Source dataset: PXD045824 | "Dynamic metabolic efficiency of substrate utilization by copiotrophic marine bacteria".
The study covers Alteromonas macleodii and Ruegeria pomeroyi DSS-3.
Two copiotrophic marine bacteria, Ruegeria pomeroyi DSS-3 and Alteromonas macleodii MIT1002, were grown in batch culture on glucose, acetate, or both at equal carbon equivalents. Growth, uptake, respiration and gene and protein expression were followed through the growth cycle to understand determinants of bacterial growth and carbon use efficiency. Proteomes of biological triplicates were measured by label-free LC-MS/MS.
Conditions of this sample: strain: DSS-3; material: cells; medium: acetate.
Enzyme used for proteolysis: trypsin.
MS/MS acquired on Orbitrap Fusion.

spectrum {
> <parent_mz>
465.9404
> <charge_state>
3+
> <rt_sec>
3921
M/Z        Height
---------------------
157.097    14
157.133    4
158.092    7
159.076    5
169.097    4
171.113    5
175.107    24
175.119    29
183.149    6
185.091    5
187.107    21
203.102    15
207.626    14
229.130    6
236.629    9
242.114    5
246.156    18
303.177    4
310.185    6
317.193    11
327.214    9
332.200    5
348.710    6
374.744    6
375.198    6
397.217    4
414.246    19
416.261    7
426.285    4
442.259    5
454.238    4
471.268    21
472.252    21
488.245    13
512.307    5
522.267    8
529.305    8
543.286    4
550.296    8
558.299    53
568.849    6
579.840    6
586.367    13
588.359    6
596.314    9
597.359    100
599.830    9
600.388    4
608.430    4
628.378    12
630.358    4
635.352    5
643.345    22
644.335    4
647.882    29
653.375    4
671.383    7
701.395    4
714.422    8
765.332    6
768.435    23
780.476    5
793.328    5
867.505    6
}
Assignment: TTGIRVPLSGPAAR (0.99)
Elemental formula: C60H106N20O18
Error: -0.0 ppm
Matched intensity: 64%
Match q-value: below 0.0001
Protein match: Glutamine synthetase family protein (SPO1300, Q5LTW2)
Position in protein: 334-347
Precursor neutral mass: 1394.799 Da
Ion assignments: 175.119 = y(1), 246.156 = y(2), 317.193 = y(3), 414.246 = y(4), 207.626 = y(4)^2, 471.268 = y(5), 558.299 = y(6), 671.383 = y(7), 768.435 = y(8), 867.505 = y(9), 512.307 = y(10)^2, 568.849 = y(11)^2, 597.359 = y(12)^2, 647.882 = y(13)^2, 203.102 = b(2), 529.305 = b(5), 628.378 = b(6), 158.092 = y(1)-NH3, 229.130 = y(2)-NH3, 397.217 = y(4)-NH3, 454.238 = y(5)-NH3, 653.375 = y(7)-H2O, 588.359 = y(12)-H2O^2, 185.091 = b(2)-H2O, 242.114 = b(3)-H2O, 175.107 = a(2), 159.076 = TG internal, 169.097 = PA internal, 171.113 = GI internal, 327.214 = GIR internal, 426.285 = GIRV internal
Further peaks fit a co-eluting peptide: ALEHAILTAPEAR (3+, m/z 464.59): 375.198 = y(3), 472.252 = y(4), 522.267 = b(5), 543.286 = y(5), 635.352 = b(6), 644.335 = y(6)